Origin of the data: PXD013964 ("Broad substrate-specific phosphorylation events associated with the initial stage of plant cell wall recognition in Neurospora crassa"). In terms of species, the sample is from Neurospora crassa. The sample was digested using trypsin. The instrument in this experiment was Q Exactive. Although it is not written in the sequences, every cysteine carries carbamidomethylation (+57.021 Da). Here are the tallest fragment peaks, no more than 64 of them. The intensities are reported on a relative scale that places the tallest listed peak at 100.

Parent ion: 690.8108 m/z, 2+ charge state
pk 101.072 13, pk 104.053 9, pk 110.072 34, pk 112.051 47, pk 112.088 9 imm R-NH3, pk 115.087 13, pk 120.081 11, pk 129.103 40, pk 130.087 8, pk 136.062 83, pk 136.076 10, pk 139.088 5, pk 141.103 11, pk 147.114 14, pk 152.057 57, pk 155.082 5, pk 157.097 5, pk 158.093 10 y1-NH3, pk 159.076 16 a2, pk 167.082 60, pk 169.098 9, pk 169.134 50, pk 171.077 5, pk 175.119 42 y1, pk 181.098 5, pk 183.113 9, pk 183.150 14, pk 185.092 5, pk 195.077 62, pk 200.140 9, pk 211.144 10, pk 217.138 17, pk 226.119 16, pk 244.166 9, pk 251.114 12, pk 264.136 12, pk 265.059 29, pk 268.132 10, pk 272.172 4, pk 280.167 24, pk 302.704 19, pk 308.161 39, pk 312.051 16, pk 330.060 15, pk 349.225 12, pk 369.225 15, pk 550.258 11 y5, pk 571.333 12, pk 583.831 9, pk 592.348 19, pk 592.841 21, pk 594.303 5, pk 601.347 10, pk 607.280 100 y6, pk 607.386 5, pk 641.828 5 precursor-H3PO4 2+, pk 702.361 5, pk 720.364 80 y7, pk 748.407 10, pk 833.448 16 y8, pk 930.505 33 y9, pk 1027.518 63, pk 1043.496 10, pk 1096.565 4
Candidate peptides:
1) DAPS(ph)PIIGSSNSR (prob. 0.99)
Modifications: phosphorylation on S4 | Chemical formula: C53H90N17O24P | Theoretical neutral mass: 1379.6082 Da | Mass error: -0.9 ppm | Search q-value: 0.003 | Source protein: AMP-activated protein kinase glycogen-binding domain-containing protein (NCU06247, Q7SBR0) | Location: 1041-1053 | Species: Neurospora crassa | Neutral mass: 1379.607 Da | Peptide ends: one end was not made by the enzyme